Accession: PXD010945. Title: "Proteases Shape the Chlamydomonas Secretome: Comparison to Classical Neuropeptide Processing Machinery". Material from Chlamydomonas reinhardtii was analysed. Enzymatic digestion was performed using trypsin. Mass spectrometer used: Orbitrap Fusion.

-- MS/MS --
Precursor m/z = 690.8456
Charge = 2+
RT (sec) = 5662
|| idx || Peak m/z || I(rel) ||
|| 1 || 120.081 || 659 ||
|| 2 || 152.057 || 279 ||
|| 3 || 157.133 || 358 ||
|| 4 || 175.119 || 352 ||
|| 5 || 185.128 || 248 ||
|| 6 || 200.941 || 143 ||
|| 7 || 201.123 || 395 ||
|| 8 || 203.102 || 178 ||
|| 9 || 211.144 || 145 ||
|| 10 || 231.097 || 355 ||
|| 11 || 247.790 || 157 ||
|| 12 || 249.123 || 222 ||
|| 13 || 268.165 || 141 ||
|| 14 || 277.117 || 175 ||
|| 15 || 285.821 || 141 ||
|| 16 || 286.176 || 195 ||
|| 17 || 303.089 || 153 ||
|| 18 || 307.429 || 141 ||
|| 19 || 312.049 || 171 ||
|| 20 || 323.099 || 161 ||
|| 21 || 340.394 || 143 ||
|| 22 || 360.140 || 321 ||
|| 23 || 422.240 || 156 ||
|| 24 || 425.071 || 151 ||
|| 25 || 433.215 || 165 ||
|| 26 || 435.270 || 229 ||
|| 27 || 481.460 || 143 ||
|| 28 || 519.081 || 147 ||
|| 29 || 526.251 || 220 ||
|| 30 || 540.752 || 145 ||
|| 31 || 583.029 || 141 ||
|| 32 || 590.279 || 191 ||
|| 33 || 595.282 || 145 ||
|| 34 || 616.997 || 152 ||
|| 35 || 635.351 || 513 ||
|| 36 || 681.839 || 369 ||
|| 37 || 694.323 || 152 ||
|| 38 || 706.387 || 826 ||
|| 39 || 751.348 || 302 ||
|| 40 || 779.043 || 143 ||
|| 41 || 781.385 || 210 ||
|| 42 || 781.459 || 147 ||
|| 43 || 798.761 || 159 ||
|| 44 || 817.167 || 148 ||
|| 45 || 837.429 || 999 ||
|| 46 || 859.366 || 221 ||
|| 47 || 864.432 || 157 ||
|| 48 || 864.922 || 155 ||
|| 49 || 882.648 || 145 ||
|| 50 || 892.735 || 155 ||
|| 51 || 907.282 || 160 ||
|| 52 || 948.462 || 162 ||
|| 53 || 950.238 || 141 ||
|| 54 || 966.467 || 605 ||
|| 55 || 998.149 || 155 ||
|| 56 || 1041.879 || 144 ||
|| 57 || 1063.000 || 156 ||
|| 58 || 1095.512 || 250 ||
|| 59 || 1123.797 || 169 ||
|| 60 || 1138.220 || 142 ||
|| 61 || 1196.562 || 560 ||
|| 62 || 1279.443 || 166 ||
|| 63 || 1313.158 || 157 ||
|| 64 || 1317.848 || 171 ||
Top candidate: LATEEMAAEFIR [99%]
Formula: C60H97N15O20S
Share of listed intensity explained: 52%
Bond coverage: 8 of 11
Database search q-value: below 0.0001
Source protein: peptidylprolyl isomerase (CHLRE_01g001750v5, A8JD56)
Identified fragments:
* 175.119 = y1
* 435.270 = y3
* 635.351 = y5
* 706.387 = y6
* 837.429 = y7
* 966.467 = y8
* 1095.512 = y9
* 1196.562 = y10
* 185.128 = b2
* 286.176 = b3
* 948.462 = y8-H2O
* 268.165 = b3-H2O
* 526.251 = b5-H2O
* 157.133 = a2
* 681.839 = precursor-H2O(2+)
* 203.102 = internal-TE-CO
* 231.097 = internal-TE
* 249.123 = internal-EF-CO
* 277.117 = internal-EF
* 360.140 = internal-TEE
* 120.081 = imm F